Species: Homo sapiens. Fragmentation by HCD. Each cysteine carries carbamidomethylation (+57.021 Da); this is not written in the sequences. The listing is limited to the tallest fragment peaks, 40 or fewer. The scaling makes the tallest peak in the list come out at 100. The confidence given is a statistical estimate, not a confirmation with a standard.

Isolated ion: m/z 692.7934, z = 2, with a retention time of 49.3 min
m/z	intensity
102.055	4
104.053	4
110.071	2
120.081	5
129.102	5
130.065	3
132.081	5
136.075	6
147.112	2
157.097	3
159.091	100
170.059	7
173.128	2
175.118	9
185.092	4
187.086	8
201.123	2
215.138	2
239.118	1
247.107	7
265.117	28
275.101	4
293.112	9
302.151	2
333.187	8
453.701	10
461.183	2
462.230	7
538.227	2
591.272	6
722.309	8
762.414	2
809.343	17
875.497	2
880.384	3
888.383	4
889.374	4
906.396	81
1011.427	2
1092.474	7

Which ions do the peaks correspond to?
m/z 175.118: y1
m/z 333.187: y3
m/z 462.230: y4
m/z 591.272: y5
m/z 722.309: y6
m/z 809.343: y7
m/z 906.396: y8
m/z 453.701: y8++
m/z 1092.474: y9
m/z 293.112: b2
m/z 888.383: y8-H2O
m/z 889.374: y8-NH3
m/z 538.227: y9-NH3++
m/z 275.101: b2-H2O
m/z 461.183: b3-H2O
m/z 102.055: a1
m/z 265.117: a2
m/z 157.097: int. PS-CO
m/z 185.092: int. PS
m/z 104.053: imm. M
m/z 136.075: imm. Y
m/z 159.091: imm. W

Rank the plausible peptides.
EYWPSMEEGTR
Conf.: 99%
Runners-up: none close

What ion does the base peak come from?
The ion imm. W gives the peak at m/z 159.091; it corresponds to the immonium ion of tryptophan.

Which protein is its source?
Receptor-type tyrosine-protein phosphatase C (PTPRC, P08575), residues 764 to 774.